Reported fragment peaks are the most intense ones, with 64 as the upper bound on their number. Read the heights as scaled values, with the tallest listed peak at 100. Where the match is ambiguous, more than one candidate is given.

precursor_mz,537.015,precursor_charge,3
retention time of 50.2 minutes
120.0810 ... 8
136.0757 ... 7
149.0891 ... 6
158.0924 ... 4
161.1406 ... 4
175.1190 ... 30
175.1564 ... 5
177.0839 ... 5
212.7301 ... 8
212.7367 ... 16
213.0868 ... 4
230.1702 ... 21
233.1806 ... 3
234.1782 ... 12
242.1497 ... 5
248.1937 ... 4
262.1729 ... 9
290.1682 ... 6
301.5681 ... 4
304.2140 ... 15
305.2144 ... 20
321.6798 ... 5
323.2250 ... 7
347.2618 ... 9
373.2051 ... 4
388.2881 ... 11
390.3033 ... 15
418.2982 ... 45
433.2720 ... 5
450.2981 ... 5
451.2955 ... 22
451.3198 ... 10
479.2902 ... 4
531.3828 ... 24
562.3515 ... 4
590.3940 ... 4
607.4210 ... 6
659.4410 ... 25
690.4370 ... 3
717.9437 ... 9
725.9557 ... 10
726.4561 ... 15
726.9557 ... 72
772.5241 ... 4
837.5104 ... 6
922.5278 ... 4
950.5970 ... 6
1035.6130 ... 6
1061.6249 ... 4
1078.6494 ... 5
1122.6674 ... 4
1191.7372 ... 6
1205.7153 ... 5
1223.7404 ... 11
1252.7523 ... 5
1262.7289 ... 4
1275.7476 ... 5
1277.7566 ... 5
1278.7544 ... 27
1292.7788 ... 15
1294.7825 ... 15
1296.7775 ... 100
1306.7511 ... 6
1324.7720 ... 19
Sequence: [TMTpro]-LLQLTEK[TMTpro]R 99%
Molecular formula: C60[13C]14H131N15[15N]4O19
Calculated mass: 1608.0220 Da
Protein: Spectrin beta chain (Sptbn1, A6JQC5)
Position in protein: 1992-1999
Organism: Rattus norvegicus
Precursor neutral mass: 1608.023 Da
Identified fragments: b1 at 418.2982 | y1 at 175.1190 | b3 at 659.4410 | b2 at 531.3828 | tag ion at 305.2144 | a1 at 390.3033 | y2^2 at 304.2140 | y5 at 950.5970 | y2 at 607.4210 | y7 at 1191.7372 | y4 at 837.5104 | y6 at 1078.6494 | y2-NH3 at 590.3940 | y6-NH3 at 1061.6249 | y1-NH3 at 158.0924 | b4 at 772.5241

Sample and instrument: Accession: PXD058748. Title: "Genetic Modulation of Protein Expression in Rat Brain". Species sampled: Rattus norvegicus. The sample: material: whole brain. Protease: trypsin. Spectra from Orbitrap Fusion, fragmentation method HCD.